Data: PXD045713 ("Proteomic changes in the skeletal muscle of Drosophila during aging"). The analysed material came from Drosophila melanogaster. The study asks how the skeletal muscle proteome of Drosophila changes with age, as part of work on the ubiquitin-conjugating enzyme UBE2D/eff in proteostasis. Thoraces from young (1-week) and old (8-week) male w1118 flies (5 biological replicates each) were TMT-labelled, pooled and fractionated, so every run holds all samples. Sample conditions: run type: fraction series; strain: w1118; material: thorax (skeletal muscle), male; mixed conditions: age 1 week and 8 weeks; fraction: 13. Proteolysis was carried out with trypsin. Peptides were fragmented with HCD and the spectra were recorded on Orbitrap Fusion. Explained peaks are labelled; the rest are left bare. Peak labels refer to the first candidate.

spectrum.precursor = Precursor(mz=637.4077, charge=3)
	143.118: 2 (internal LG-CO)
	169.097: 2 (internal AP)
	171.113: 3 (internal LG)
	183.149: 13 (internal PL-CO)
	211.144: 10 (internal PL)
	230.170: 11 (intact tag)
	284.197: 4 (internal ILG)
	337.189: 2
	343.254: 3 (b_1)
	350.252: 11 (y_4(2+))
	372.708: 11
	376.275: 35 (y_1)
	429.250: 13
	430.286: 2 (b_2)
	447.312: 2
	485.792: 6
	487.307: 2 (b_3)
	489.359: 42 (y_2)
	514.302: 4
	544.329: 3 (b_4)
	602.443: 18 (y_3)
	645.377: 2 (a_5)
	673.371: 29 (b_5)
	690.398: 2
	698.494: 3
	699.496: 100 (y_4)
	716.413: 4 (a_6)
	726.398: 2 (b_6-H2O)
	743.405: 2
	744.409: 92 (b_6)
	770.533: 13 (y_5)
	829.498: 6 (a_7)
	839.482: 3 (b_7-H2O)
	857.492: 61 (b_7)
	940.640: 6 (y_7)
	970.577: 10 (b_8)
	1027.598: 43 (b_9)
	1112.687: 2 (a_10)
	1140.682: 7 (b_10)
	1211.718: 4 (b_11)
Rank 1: [TMT6plex]-LSGGEAILGLAPLIK[TMT6plex] (high, 99%)
Calculated mass: 1909.2018 Da
Explained intensity: 93%
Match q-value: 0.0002
Protein match: High-affinity choline transporter 1 (ChT, Q9VE46)
Protein positions: 436-450
Species: Drosophila melanogaster
Observed mass: 1909.201 Da